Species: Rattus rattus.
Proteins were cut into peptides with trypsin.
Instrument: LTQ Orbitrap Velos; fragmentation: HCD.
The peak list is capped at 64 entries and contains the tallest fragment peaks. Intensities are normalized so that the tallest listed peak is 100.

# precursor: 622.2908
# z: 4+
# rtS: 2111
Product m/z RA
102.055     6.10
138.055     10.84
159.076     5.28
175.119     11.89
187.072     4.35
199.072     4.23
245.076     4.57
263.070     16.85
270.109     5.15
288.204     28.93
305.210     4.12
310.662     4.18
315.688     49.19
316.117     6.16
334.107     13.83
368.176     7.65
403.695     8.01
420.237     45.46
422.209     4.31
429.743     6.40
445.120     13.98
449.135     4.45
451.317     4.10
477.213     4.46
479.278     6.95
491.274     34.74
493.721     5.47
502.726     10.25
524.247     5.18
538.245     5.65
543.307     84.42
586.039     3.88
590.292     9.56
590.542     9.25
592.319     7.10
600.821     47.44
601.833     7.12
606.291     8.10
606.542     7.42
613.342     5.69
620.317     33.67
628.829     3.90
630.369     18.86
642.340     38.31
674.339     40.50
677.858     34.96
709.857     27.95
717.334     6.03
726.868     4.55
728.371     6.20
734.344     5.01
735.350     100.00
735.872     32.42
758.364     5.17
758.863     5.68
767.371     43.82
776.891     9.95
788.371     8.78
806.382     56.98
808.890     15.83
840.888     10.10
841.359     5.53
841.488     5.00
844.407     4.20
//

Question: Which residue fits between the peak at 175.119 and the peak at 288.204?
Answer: The spacing of 113.085 matches leucine or isoleucine (L/I), whose residue mass is 113.084.

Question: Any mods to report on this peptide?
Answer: Yes; an iTRAQ 8-plex tag on the N-terminus, oxidation on M6 and oxidation on M9.

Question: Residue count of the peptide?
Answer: The peptide is 20 residues long.

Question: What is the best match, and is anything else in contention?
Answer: {"(itraq8)-DAEDAM(ox)DAM(ox)DGAVLDGRELR": "confident, 99%"}

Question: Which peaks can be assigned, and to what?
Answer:
ion	m/z
b4	735.35
y10²⁺	543.31
b5	806.38
y5²⁺	315.69
y11²⁺	600.82
b1	420.24
y14²⁺	767.37
y12²⁺	674.34
y12-CH4SO²⁺	642.34
y13-CH4SO²⁺	677.86
b2	491.27
b3	620.32
y2	288.20
y13²⁺	709.86
y5	630.37
M(ox)D internal	263.07
y15-CH4SO²⁺	808.89
DAM(ox) internal	334.11
y1	175.12
y15²⁺	840.89
b5-H2O	788.37
p-CH4SO⁴⁺	606.29
p-CH4SO⁴⁺ isotope	606.54
a3	592.32
y8²⁺	479.28
y7²⁺	429.74
y6-NH3	728.37
AED internal	316.12
imm(E)	102.06
b4-H2O	717.33
y5-NH3	613.34
y14-NH3²⁺	758.86
DA-CO internal	159.08
y14-H2O²⁺	758.36
ED internal	245.08
DAM(ox)D internal	449.14
DA internal	187.07
intact tag	305.21